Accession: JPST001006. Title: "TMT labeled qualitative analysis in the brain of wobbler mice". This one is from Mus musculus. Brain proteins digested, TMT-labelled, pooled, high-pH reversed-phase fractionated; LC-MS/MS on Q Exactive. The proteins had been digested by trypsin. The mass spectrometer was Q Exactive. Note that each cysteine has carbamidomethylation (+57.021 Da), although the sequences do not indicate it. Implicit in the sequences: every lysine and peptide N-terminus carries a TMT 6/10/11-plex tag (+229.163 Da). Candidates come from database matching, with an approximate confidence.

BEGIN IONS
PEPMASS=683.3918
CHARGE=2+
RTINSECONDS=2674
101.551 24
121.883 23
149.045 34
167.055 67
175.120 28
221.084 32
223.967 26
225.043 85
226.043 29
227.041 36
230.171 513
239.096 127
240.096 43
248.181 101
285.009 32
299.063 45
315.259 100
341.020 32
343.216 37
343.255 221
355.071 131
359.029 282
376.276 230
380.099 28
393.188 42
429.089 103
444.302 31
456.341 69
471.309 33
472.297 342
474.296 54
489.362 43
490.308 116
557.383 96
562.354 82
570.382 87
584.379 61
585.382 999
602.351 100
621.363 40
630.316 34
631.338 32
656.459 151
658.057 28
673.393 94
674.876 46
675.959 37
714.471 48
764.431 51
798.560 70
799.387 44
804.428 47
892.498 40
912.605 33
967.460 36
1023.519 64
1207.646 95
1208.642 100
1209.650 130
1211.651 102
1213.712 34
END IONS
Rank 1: LMQAMWK
Certainty: secure, 99%
Modified residues: only the fixed ones; Formula: C57[13C]8H106N12[15N]2O13S2; Precursor error: -1.7 ppm; Intensity explained: 28%; From protein: Calcium uptake protein 1, mitochondrial (Micu1, Q8VCX5); Protein positions: 458-464
Peak labels:
tag ion: 230.17
y1: 376.28
b1: 343.26
a1: 315.26
b3: 602.35
b4: 673.39
y2: 562.35
y6: 1023.52
b2: 474.30
y4: 764.43
b5: 804.43
precursor-NH3(2+): 674.88
y5: 892.50